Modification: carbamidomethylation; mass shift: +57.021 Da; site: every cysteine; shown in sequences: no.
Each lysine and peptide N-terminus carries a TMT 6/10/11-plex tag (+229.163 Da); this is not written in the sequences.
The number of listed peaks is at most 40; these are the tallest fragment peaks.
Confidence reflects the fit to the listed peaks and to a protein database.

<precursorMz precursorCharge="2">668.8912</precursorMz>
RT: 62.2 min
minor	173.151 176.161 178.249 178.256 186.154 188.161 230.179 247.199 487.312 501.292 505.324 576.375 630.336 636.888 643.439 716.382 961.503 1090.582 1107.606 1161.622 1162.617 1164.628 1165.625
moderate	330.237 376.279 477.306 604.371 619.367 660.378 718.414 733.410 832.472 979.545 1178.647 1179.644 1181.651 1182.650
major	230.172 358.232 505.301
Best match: QFVNNEK - 99%
Formula: C54[13C]8H99N13[15N]2O17 | Theoretical neutral mass: 1335.7552 Da | Precursor mass error: +9.4 ppm | Bond coverage: 6 of 6 | Source protein: TRAP dicarboxylate transporter, DctP subunit (Dhaf_4633, B8FXN3) | Residues: 165-171 | Taxon: Desulfitobacterium hafniense | Order taken from the database: none
Marked peaks:
ion	m/z
cleaved tag	230.172
a1	330.237
b1	358.232
y1	376.279
a2	477.306
y2-H2O	487.312
b2	505.301
y2	505.324
a3	576.375
b3	604.371
y3	619.367
parent-NH3^2+	660.378
y4-NH3	716.382
b4	718.414
y4	733.410
y5	832.472
b6	961.503
y6	979.545

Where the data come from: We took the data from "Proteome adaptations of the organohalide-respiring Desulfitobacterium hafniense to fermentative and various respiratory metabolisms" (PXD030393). Source organism: Desulfitobacterium hafniense DCB-2. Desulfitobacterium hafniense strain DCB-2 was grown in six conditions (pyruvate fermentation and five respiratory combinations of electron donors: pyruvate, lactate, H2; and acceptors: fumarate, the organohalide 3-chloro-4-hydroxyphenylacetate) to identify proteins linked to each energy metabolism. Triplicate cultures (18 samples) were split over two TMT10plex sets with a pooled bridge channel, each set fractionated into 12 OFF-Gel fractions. Sample conditions: strain: DCB-2; material: cells; extract: OFF-Gel peptide fraction; fraction: 07. Peptides were produced with trypsin as the protease. Fragmentation by HCD; spectra measured on Orbitrap Fusion Lumos.